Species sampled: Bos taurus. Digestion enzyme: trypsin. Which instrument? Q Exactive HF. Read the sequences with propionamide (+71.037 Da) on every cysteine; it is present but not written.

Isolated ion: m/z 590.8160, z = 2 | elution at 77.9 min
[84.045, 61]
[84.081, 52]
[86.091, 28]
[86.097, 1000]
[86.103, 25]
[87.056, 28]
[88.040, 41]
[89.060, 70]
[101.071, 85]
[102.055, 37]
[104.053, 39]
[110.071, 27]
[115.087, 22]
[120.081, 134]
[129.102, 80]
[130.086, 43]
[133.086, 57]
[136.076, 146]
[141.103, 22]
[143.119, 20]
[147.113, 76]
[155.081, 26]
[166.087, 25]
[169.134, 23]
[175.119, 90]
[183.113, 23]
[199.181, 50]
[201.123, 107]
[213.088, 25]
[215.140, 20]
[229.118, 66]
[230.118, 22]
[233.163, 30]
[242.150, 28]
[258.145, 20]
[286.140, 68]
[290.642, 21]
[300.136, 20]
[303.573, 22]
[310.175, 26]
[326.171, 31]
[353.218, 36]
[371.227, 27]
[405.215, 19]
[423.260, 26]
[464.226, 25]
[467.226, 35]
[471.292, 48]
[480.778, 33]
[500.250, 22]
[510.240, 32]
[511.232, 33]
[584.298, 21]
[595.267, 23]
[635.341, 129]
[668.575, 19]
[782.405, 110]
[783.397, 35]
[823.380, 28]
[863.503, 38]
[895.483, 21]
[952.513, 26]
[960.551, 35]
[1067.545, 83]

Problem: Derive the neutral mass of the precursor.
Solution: (m/z − 1.00728) × 2 = 1179.617 Da.

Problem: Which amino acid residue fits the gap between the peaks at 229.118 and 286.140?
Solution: Between the peaks lies a gap of 57.022, matching glycine (G), for which the residue mass is 57.021.

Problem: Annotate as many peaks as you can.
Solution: 147.113 is y1; 310.175 is y2; 423.260 is y3; 635.341 is y5; 782.405 is y6; 895.483 is y7; 952.513 is y8; 1067.545 is y9; 229.118 is b2; 286.140 is b3; 129.102 is y1-H2O; 130.086 is y1-NH3; 201.123 is a2; 258.145 is a3; 213.088 is PD internal; 326.171 is PDI internal; 84.081 is immonium K-NH3; 86.097 is immonium L/I; 88.040 is immonium D; 120.081 is immonium F; 136.076 is immonium Y

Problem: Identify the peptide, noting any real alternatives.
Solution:
  IN(deam)GIFPDIYK [99%]

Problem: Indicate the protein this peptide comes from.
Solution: Ectonucleotide pyrophosphatase/phosphodiesterase family member 1 (ENPP1, F1MNS5), residues 329 to 338.

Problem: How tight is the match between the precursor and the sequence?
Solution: The computed m/z is 590.8161; the error is therefore -0.1 ppm.